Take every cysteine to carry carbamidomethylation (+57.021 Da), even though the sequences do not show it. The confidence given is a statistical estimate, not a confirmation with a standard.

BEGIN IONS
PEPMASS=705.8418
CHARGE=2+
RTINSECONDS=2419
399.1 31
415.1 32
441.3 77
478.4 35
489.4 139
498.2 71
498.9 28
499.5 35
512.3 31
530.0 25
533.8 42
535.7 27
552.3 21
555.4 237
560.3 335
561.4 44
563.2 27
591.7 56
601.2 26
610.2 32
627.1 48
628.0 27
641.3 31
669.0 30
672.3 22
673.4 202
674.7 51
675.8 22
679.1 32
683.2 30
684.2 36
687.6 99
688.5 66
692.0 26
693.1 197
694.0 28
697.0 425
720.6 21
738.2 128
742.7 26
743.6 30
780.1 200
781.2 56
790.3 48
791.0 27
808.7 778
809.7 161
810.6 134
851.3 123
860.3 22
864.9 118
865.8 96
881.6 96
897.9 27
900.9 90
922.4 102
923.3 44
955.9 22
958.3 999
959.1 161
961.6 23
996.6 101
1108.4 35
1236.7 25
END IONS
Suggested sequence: [Formyl]-TGDLDAHIAWQR
Assignment confidence: very likely
Next best: -
Modified residues: formylation on the N-terminus
Chemical formula: C61H91N19O20
Monoisotopic mass: 1409.6688 Da
Intensity explained: 33%
Bond coverage: 8 of 11
Precursor neutral mass: 1409.669 Da
Assignments: 415.1 is b4 | 489.4 is y3 | 512.3 is b5-H2O | 555.4 is y9++ | 560.3 is y4 | 561.4 is y4 isotope | 601.2 is b6 | 673.4 is y5 | 697.0 is parent-H2O++ | 738.2 is b7 | 851.3 is b8 | 881.6 is y7 | 922.4 is b9 | 923.3 is b9 isotope | 996.6 is y8 | 1236.7 is b11

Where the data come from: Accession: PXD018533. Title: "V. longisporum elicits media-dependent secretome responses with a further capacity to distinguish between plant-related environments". The sample analysed here came from Verticillium longisporum. The sample: strain: Vl43; material: culture supernatant (exoproteome); medium: simulated xylem medium; time: 4 days in test medium after 4 days pre-culture. Protease: trypsin. The spectra come from LTQ Orbitrap Velos, and fragmentation was by CID. Fragment masses are of low resolution, good to about 0.5 m/z.